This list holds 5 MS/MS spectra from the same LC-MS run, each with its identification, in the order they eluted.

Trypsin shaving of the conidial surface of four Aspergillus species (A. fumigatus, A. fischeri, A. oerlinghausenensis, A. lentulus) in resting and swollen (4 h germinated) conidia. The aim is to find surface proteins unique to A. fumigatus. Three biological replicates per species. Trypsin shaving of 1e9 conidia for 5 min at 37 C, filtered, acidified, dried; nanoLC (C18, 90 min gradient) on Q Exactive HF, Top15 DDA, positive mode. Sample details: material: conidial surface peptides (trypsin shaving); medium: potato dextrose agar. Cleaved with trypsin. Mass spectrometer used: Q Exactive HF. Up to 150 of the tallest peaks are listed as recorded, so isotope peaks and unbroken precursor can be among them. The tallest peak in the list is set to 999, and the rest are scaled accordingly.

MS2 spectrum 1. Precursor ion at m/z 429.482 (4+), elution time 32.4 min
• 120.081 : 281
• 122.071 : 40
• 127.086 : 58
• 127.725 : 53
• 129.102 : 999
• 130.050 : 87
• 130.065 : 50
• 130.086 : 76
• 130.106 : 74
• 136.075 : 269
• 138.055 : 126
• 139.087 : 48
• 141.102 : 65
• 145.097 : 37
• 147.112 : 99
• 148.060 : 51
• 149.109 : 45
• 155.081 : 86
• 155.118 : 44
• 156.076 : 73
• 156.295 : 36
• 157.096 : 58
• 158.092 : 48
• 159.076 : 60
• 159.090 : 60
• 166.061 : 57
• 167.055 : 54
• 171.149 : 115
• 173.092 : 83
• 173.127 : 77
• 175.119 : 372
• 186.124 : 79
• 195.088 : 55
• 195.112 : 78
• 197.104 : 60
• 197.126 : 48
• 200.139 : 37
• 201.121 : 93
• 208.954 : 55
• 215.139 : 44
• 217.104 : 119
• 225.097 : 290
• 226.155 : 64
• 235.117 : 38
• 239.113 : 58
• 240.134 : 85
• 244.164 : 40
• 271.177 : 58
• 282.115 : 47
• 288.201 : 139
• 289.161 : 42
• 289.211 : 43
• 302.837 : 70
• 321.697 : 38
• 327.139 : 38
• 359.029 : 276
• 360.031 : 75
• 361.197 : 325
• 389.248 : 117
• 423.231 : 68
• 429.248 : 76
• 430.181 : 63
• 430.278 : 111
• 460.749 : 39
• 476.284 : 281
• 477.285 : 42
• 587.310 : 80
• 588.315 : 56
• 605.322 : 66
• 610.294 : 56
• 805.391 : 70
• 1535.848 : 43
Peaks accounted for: y1-NH3 158.09, y1 175.12, y3-H2O++ 186.12, a2 197.10, b2 225.10, y2-NH3 271.18, b3 282.12, y2 288.20, y3 389.25, b9-H2O++ 460.75, y4 476.28, y4 iso1 477.29, y5-H2O 587.31, y5-H2O iso1 588.32, y5 605.32, b6 610.29
ID: SHGKEAVKTTAESTLR
Probability: 0.99

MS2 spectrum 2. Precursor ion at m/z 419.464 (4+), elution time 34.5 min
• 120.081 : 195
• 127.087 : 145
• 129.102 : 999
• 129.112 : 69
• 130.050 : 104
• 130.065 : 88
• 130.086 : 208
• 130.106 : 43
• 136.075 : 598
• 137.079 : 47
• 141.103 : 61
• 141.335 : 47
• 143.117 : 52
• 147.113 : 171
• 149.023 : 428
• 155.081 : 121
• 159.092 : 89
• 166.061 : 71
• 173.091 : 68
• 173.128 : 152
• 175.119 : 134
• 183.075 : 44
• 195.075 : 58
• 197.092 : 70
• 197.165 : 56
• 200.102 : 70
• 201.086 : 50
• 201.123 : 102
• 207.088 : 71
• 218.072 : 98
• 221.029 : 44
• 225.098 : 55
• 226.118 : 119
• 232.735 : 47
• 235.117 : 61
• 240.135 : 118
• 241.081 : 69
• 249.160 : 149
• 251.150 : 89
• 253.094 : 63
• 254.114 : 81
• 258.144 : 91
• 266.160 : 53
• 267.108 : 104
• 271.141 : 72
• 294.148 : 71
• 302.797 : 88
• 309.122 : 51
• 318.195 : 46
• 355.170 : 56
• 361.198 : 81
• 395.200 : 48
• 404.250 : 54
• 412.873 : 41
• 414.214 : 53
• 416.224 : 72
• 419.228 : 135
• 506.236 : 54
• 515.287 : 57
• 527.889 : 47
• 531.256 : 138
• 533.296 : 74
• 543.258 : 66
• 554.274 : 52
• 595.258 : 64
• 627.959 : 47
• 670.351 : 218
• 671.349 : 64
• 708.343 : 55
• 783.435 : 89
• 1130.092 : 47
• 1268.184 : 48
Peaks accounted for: y1-H2O 129.10, y1-NH3 130.09, imm(Y) 136.08, imm(Y) iso1 137.08, y1 147.11, a2 173.09, b2-H2O 183.08, b2 201.09, b3-H2O 254.11, y2-H2O 258.14, int. AAQ 271.14, int. HEK 395.20, y3 404.25, int. YIH 414.21, y4-H2O 515.29, y4 533.30, int. YIHE 543.26, y5 670.35, y5 iso1 671.35, y6 783.44
ID: EAAQESLYIHEKEK
Probability: 0.90

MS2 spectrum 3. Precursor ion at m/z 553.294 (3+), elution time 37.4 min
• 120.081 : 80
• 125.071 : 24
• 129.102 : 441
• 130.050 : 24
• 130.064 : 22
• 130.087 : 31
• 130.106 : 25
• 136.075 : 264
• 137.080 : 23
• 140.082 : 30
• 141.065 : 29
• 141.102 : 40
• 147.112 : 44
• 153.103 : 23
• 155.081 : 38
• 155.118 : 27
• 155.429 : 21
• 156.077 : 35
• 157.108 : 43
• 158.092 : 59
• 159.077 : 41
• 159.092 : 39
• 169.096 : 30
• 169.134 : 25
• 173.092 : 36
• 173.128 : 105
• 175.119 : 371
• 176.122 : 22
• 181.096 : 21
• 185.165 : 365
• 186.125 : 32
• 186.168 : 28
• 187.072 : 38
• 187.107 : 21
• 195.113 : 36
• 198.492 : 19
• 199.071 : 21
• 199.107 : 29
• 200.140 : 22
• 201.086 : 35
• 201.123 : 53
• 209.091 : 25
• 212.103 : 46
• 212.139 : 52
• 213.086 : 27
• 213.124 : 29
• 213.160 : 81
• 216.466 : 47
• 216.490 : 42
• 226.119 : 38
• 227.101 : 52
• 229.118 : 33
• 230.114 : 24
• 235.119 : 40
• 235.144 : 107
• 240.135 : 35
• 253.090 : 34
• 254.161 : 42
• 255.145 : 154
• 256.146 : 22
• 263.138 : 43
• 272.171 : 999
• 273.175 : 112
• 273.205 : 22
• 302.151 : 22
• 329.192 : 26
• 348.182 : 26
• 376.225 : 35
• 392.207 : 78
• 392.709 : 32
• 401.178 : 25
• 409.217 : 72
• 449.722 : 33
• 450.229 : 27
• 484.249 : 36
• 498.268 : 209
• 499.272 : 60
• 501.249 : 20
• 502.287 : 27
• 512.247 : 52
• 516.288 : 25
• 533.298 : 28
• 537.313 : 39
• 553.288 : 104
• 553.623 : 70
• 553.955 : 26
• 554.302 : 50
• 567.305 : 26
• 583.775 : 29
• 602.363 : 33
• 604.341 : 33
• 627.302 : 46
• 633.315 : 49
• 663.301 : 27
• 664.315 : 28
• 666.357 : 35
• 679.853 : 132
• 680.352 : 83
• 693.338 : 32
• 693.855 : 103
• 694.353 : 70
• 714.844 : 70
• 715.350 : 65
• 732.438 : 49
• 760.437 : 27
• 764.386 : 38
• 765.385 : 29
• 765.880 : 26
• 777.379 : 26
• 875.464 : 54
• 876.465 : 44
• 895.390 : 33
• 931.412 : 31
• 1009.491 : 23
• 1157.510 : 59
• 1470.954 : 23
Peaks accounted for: imm(Y) 136.08, imm(Y) iso1 137.08, y1-H2O 157.11, y1-NH3 158.09, y1 175.12, y1 iso1 176.12, a2 185.17, a2 iso1 186.17, int. EP-CO 199.11, int. EP-H2O 209.09, b2 213.16, int. EP 227.10, int. VY-CO 235.14, y2-H2O 254.16, y2-NH3 255.15, y2-NH3 iso1 256.15, int. VY 263.14, y2 272.17, y2 iso1 273.18, b3 376.23, y6++ 392.21, y6++ iso1 392.71, int. RED 401.18, y7++ 449.72, y4 498.27, y4 iso1 499.27, int. REPE 512.25, b8++ 516.29, y9-NH3++ 583.78, y5 627.30, y10-NH3++ 633.32, b11++ 693.86, b11++ iso1 694.35, y11-NH3++ 714.84, y11-NH3++ iso1 715.35, a6 732.44, b6 760.44, y12-NH3++ 764.39, b7 875.46, b7 iso1 876.47
ID: LVYVREDREPEPR
Probability: 0.99
Probable second peptide in the scan: KAEATEAHEEAKETGTAEDVEKFSR [z=5] - b2 200.14, y3 409.22, y4 537.31, y5 666.36, y8 1009.49

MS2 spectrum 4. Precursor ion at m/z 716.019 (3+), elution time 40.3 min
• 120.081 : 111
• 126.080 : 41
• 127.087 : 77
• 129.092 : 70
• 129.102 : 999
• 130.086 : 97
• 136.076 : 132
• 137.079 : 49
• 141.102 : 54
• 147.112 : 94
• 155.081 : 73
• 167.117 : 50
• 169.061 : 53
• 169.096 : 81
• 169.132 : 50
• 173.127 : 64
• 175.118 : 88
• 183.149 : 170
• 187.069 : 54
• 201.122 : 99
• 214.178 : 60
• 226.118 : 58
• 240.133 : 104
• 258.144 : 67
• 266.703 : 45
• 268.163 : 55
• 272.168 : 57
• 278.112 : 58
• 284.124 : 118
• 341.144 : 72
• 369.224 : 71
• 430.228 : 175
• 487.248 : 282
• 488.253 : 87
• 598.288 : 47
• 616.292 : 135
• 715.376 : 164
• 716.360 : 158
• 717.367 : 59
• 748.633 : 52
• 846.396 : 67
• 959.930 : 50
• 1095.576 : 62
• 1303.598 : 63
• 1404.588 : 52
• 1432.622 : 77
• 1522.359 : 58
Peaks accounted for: y1-H2O 129.10, y1-NH3 130.09, y1 147.11, y2-H2O 258.14, int. EGP 284.12, int. EGPG 341.14, y4 430.23, y5 487.25, y5 iso1 488.25, y6-H2O 598.29, y6 616.29, y8 846.40, y18++ 959.93
ID: KVESSLRNEGAEMVEGPGEK
Probability: 0.90

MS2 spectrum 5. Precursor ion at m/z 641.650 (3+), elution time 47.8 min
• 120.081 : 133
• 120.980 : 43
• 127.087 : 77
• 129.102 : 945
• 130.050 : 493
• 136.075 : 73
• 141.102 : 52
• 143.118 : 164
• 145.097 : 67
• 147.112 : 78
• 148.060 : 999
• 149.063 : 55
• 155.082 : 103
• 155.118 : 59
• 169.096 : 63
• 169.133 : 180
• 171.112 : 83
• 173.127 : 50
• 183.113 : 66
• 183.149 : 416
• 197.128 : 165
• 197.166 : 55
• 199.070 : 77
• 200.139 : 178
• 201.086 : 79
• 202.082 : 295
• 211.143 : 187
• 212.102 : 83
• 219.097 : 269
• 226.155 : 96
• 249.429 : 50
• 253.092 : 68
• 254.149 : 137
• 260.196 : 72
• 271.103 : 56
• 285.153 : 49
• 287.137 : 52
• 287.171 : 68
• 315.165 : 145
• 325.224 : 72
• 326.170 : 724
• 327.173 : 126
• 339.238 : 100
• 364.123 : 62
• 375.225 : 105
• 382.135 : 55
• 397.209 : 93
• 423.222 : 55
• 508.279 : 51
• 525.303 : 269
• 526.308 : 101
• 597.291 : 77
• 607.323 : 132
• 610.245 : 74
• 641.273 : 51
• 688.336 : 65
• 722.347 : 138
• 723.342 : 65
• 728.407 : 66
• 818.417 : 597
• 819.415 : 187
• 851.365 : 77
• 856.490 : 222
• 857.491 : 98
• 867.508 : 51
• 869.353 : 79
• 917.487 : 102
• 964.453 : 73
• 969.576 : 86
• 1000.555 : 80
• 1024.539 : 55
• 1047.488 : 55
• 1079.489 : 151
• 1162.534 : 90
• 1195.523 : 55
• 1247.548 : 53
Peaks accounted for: y1-H2O 130.05, y1 148.06, y1 iso1 149.06, b2-NH3 183.11, b4-NH3++ 197.13, b2 200.14, y2-H2O 201.09, y2 219.10, b5-H2O++ 254.15, int. PLD 326.17, int. PLD iso1 327.17, int. HDE-H2O 364.12, int. HDE 382.14, int. APLD 397.21, int. PLDP 423.22, b5-NH3 508.28, b5 525.30, b5 iso1 526.31, int. PLTSAH 607.32
ID: KAPLDPLTSAHDELDTAE
Probability: 0.90